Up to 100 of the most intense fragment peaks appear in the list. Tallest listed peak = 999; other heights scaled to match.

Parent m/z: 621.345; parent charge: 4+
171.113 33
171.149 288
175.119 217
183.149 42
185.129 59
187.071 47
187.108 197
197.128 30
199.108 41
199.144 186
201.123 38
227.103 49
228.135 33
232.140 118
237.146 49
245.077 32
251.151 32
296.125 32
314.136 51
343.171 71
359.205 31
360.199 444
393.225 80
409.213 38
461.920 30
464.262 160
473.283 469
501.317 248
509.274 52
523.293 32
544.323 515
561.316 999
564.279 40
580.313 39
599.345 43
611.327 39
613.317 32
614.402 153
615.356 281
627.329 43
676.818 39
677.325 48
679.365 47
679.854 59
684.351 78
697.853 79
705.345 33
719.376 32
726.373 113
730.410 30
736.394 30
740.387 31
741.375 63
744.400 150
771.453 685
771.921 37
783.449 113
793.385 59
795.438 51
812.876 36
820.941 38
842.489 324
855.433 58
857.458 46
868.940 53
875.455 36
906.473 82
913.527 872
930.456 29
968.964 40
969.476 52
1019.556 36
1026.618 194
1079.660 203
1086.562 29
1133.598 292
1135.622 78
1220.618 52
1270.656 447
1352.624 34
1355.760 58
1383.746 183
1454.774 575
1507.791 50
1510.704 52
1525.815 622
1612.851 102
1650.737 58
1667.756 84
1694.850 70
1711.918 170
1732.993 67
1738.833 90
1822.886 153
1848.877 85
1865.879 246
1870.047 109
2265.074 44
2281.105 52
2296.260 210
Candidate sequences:
1) VSPESLHASALLNHLAAPLPAFAR [90%]
Modified residues: none
Monoisotopic mass: 2481.3492 Da
Bonds covered: 11 of 23
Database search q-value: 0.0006
Species: Enterobacter cloacae
Fragment annotation: y1 175.119; y3 393.225; y4 464.262; y5 561.316; y7 771.453; y8 842.489; y9 913.527; y10 1026.618; y17 1732.993; y18 1870.047; y22 2296.260; b2 187.108; b6 613.317; b16++ 820.941; b17 1711.918; int. SPE-H2O 296.125; int. SPE 314.136; int. PESLH 564.279

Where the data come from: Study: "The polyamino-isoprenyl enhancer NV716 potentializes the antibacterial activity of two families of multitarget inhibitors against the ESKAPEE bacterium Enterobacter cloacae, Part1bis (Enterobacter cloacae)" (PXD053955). This sample is of Enterobacter cloacae origin. The sample was digested using trypsin. The mass spectrometer was Q Exactive Plus. Note that fragments of known charge are reported as if singly charged.